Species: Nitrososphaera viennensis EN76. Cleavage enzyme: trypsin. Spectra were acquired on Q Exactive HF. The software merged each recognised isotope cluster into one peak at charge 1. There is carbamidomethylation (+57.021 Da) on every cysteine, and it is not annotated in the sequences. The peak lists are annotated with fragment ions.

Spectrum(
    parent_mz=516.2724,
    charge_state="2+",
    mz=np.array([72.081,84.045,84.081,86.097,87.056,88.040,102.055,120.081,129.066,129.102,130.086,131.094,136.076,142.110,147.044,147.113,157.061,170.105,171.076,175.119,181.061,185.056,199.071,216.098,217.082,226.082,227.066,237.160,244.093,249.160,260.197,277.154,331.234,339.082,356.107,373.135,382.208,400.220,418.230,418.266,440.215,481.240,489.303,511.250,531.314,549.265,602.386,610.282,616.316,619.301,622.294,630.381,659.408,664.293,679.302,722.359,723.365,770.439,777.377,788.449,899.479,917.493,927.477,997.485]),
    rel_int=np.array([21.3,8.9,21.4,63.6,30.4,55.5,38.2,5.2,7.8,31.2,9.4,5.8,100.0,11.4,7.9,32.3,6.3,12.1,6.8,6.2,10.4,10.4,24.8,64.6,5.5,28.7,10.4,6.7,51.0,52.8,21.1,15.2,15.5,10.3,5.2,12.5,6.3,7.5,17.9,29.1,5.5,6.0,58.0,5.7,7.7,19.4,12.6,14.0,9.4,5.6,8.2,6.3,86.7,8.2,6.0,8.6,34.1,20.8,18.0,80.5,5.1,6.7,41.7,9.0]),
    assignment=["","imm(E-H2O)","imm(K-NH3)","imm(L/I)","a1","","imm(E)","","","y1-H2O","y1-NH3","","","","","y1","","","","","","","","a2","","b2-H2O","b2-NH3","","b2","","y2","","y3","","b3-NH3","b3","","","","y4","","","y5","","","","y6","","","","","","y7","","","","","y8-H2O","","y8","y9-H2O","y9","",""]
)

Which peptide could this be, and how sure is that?
1. NEEGLASALK (99%)

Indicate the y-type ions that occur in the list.
y1, y2, y3, y4, y5, y6, y7, y8 and y9.

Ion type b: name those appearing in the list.
b2 and b3.